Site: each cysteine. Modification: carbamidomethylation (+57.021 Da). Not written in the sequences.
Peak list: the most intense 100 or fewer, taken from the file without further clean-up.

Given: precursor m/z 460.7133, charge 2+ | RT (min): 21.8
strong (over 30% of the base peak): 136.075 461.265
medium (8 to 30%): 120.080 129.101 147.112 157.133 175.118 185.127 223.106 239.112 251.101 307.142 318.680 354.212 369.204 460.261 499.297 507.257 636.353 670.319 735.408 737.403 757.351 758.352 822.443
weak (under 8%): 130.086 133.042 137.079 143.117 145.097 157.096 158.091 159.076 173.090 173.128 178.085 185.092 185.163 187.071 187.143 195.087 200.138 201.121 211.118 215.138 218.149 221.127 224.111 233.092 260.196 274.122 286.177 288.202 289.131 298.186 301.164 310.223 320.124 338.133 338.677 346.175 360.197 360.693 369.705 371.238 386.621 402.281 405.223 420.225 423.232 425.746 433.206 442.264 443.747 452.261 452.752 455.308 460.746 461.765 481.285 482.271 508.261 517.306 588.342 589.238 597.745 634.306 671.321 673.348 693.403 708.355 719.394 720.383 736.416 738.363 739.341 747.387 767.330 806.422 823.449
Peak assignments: 147.112 -> y1 +K, 307.142 -> y2 +C, 420.225 -> y3 +L, 507.257 -> y4 +S, 670.319 -> y5 +Y, 757.351 -> y6 +S, 251.101 -> b2 +YS, 129.101 -> y1-H2O, 130.086 -> y1-NH3, 289.131 -> y2-H2O, 739.341 -> y6-H2O, 233.092 -> b2-H2O, 223.106 -> a2, 320.124 -> int(SYS-H2O), 338.133 -> int(SYS), 133.042 -> C(cam) immonium, 136.075 -> Y immonium, 137.079 -> Y immonium iso1, 224.111 -> a2 iso1, 508.261 -> y4 iso1, 671.321 -> y5 iso1, 758.352 -> y6 iso1
Match: YSYSLCK
Confidence: firm
Modified residues: only the fixed ones
Formula: C41H61N9O13S
Precursor mass error: +1.2 ppm
Bond coverage: 6 of 6
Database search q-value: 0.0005
Order not shown by the fragments: none

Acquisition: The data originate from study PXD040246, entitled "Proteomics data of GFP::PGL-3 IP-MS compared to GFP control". The biological source of the sample is Caenorhabditis elegans. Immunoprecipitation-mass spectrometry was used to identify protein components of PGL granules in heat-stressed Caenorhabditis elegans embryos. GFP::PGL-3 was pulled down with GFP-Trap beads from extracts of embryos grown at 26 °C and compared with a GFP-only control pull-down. Conditions of this sample: material: embryos; treatment: heat stress (26 °C); extract: GFP-Trap immunoprecipitation. The digesting enzyme was trypsin. The spectra come from Orbitrap Exploris 480, and fragmentation was by HCD.